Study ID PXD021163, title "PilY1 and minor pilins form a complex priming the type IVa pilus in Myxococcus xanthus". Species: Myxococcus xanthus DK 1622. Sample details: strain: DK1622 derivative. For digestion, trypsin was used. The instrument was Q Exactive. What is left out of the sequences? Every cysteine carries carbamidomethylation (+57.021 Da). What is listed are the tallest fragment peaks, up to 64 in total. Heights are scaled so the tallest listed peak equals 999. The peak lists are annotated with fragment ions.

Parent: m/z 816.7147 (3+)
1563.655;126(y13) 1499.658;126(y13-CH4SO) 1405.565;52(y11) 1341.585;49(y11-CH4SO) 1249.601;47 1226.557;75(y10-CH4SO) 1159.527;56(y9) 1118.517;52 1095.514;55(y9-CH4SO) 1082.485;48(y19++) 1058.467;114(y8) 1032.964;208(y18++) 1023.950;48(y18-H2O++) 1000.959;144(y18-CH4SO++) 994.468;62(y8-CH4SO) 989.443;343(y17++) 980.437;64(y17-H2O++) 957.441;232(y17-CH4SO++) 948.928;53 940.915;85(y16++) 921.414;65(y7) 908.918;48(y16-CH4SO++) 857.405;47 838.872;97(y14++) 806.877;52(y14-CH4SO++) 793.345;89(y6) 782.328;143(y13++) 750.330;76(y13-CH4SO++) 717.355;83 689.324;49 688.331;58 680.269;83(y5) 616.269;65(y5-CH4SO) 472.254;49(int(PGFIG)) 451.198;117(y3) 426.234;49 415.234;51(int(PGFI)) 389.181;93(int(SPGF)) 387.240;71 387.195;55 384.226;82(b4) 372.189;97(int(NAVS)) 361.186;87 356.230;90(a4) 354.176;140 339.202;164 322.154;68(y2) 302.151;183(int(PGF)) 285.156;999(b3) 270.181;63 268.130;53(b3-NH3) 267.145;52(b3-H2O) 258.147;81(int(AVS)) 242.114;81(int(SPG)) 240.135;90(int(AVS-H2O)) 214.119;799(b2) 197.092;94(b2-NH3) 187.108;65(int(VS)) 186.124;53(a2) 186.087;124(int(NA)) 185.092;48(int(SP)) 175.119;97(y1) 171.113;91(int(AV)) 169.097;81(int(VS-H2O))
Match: VNAVSPGFIGTDMTHQINDEM(ox)R (99%)
Modified residues: oxidation on M21
Calculated mass: 2447.1209 Da
Precursor error: +0.5 ppm
Cleavages seen: 16 of 21
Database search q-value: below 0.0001
Source protein: 3-oxoacyl-[acyl-carrier-protein] reductase (fabG, Q1D341)
Observed mass: 2447.122 Da
Stretches of unproven order: V1-N2, G7-F8, G10-T11, D12-M13, N18-D19